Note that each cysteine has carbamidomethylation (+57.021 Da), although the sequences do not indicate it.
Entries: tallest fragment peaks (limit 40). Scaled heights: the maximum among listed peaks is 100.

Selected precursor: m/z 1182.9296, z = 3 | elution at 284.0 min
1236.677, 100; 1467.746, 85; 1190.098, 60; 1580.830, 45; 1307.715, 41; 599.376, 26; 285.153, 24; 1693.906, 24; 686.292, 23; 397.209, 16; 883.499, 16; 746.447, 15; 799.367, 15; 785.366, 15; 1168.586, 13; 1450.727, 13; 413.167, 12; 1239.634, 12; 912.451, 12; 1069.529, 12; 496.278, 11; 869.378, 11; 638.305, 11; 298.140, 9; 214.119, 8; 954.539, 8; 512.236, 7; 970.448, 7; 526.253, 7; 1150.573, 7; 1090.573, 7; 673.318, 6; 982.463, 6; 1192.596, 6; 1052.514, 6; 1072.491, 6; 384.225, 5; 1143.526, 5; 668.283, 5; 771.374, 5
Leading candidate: VNAVSSDPAEVVPEADLCLICAPANAHFPLLEK, 99%
Mods: only the fixed ones
Elemental formula: C156H248N40O50S2
Calculated monoisotopic mass: 3545.7534 Da
Organism: Toxoplasma gondii
Measured neutral mass: 3545.767 Da
Residues the ladder does not order: V1-N2, S5-D7, P8-E10, P13-C18, P23-N25, P29-K33
Explained peaks: 214.119 b_2, 285.153 b_3, 298.140 int(PAE), 384.225 b_4, 397.209 int(PAEV), 413.167 int(DPAE), 496.278 int(PAEVV), 526.253 int(PEADL), 599.376 y_5, 638.305 int(PANAHF), 673.318 b_7, 746.447 y_6, 883.499 y_7, 954.539 y_8, 970.448 b_10, 1150.573 b_12-H2O, 1168.586 b_12, 1190.098 y_21(2+), 1236.677 y_11, 1239.634 y_22(2+), 1307.715 y_12, 1450.727 y_13-NH3, 1467.746 y_13, 1580.830 y_14, 1693.906 y_15

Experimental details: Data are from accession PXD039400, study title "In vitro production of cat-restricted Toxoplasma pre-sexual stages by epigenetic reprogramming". Organisms in this study: Homo sapiens and Toxoplasma gondii RH. Conditions of this sample: strain: RH AP2XII-1 mAID / AP2XI-2 mAID; material: infected human foreskin fibroblast cells; genotype: AP2XII-1 and AP2XI-2 conditional double knockdown (auxin-inducible degron); treatment: indole-3-acetic acid (AP2 depletion); time: 48 h; medium: DMEM with 10% fetal bovine serum. The digest was prepared with trypsin. Source instrument: Q Exactive HF.